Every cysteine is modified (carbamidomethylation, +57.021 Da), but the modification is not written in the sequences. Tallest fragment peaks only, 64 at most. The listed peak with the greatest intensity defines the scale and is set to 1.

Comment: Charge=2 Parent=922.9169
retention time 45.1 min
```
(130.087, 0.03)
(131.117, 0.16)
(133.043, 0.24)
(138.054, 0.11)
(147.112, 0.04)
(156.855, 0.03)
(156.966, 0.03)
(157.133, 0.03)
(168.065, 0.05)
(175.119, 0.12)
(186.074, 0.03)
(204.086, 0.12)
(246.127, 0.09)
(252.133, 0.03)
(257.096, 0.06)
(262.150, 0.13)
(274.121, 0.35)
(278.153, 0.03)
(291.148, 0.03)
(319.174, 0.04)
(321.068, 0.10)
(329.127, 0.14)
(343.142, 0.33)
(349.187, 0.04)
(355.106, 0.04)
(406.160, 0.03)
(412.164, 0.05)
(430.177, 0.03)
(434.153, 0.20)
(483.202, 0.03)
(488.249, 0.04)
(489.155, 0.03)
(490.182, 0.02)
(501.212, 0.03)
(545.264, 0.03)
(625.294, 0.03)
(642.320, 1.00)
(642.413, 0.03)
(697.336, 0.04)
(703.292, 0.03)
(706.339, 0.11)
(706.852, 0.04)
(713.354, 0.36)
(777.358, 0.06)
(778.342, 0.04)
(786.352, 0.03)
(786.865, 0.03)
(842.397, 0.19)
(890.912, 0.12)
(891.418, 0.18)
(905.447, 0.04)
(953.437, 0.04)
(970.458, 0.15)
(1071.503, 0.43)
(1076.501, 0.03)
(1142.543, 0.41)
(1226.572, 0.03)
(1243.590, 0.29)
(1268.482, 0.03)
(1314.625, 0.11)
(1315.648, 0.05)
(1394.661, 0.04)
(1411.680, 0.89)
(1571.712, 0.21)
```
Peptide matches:
1) LCCPATATQEAPGPESR: confident, 99%
Elemental formula: C74H121N23O28S2 | Monoisotopic mass: 1843.8193 Da | Precursor error: -0.0 ppm | Cleavages seen: 14 of 16 | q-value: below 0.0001
Assigned peaks: 133.043 immonium C(cam); 175.119 y1; 246.127 a2; 252.133 internal PGP; 262.150 y2; 274.121 b2; 321.068 internal CC; 329.127 internal CPA; 406.160 a3; 430.177 internal CPAT; 434.153 b3; 488.249 y4; 489.155 internal CCPA; 545.264 y5; 625.294 y6-NH3; 642.320 y6; 697.336 y14-H2O++; 703.292 b6; 706.339 y14++; 713.354 y7; 777.358 y15-H2O++; 786.352 y15++; 842.397 y8; 953.437 y9-NH3; 970.458 y9; 1071.503 y10; 1142.543 y11; 1226.572 y12-NH3; 1243.590 y12; 1314.625 y13; 1394.661 y14-NH3; 1411.680 y14; 1571.712 y15

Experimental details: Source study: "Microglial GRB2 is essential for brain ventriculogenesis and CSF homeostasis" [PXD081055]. Material from Mus musculus was analysed. Sample details: material: whole brain; genotype: wild type (Grb2 fl/fl control). Peptides were produced with trypsin as the protease. Acquisition: HCD on Q Exactive Plus.